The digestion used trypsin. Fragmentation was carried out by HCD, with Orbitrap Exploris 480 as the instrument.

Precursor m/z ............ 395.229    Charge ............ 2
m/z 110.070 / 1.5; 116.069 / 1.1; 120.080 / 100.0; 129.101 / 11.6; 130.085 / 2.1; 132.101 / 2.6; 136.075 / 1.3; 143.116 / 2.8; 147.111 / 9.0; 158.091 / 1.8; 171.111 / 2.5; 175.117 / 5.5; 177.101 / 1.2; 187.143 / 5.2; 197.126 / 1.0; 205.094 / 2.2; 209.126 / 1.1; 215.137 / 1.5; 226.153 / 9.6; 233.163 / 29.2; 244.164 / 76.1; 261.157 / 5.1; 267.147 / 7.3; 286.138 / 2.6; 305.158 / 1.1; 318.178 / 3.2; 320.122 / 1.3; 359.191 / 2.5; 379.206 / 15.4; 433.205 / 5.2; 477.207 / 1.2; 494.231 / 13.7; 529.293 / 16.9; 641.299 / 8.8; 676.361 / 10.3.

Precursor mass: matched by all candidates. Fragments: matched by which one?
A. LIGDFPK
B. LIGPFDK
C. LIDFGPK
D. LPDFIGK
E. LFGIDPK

LFGIDPK, option E.

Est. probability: 90%
Close rivals: IFGIDPK, probability 10%
Peaks accounted for, assuming the first: imm(F) at 120.080, y1-H2O at 129.101, y1-NH3 at 130.085, GI-CO internal at 143.116, y1 at 147.111, GI internal at 171.111, FG-CO internal at 177.101, FG internal at 205.094, y2-H2O at 226.153, a2 at 233.163, y2 at 244.164, b2 at 261.157, GID internal at 286.138, b3 at 318.178, y3 at 359.191, FGID internal at 433.205, y5 at 529.293, y6 at 676.361